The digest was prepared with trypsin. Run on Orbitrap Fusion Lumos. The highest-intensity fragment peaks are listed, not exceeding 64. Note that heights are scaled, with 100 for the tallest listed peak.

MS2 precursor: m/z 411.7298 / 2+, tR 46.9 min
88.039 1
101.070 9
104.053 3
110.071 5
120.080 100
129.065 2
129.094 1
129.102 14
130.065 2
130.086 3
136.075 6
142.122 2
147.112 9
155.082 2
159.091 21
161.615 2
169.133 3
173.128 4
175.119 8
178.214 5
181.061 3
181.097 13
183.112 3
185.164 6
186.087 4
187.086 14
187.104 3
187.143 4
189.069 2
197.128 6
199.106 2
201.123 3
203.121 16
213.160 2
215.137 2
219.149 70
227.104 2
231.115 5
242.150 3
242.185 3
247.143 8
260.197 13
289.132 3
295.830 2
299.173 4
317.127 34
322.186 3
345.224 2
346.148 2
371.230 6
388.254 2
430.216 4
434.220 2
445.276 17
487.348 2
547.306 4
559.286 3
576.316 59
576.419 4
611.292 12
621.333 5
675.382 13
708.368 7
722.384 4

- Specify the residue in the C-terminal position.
  Lysine (K)

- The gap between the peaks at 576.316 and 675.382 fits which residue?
  Peak-to-peak difference 99.066; matches valine (V), residue mass 99.068.

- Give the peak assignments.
  y1 +K: 147.112
y2 +L: 260.197
y3 +Q: 388.254
y4 +G: 445.276
y5 +M: 576.316
y6 +V: 675.382
b2 +FV: 247.143
y1-H2O: 129.102
y1-NH3: 130.086
y2-H2O: 242.185
y3-NH3: 371.230
y5-NH3: 559.286
a2: 219.149
int. GQ: 186.087
int. MG: 189.069
int. VM-CO: 203.121
int. VM: 231.115
int. QL: 242.150
int. GQL: 299.173
int. MGQ: 317.127
imm. Q: 101.070
imm. M: 104.053
imm. F: 120.080

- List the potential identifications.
  - FVMGQLK, 99%

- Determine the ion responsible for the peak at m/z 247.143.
  m/z 247.143: b2, the first 2 residues (FV), charge 1+.

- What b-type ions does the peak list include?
  b2.